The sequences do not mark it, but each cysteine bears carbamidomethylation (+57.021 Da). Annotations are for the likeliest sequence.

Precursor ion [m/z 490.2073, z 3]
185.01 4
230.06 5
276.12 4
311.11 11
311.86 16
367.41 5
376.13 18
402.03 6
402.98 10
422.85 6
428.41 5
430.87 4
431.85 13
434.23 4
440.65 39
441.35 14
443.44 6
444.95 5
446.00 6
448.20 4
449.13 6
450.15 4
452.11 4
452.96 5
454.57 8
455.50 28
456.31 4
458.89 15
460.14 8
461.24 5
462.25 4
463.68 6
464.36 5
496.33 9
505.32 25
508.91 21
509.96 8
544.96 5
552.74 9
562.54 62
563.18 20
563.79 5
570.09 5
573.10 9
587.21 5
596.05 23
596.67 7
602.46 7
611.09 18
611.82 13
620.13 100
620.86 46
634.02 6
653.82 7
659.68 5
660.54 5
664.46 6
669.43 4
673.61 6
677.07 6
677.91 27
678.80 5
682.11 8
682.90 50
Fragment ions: b2 at 230.06 | y5^2+ at 311.86 | y6^2+ at 376.13 | y7^2+ at 440.65 | y8-18^2+ at 496.33 | y8^2+ at 505.32 | y9^2+ at 562.54 | y10^2+ at 620.13 | y11^2+ at 677.91
Proposed peptide: NDDDEEEAAR[Label:13C(6)15N(4)]ER[Label:13C(6)15N(4)] (99%)
PTMs: a heavy SILAC label on R10 and a heavy SILAC label on R12
Formula: C42[13C]12H85N11[15N]8O28
Mass error: +1.6 ppm
Intensity explained: 37%
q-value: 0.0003
Protein's organism: Homo sapiens
Measured neutral mass: 1467.600 Da

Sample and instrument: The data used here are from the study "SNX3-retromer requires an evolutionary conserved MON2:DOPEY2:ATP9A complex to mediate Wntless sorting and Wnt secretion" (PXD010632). Taxon: Homo sapiens. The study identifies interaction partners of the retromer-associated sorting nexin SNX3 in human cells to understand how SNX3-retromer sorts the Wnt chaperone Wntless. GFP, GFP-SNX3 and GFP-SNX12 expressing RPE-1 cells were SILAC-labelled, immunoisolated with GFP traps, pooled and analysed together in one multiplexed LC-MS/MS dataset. Recorded for this sample: strain: RPE-1; material: cell lysate; extract: GFP nanotrap immunoprecipitation; silac channels: GFP (light), GFP-SNX3 (medium), GFP-SNX12 (heavy). The sample was digested using trypsin. Setup: LTQ Orbitrap Velos, CID. MS2 resolution: low (0.5 m/z tolerance).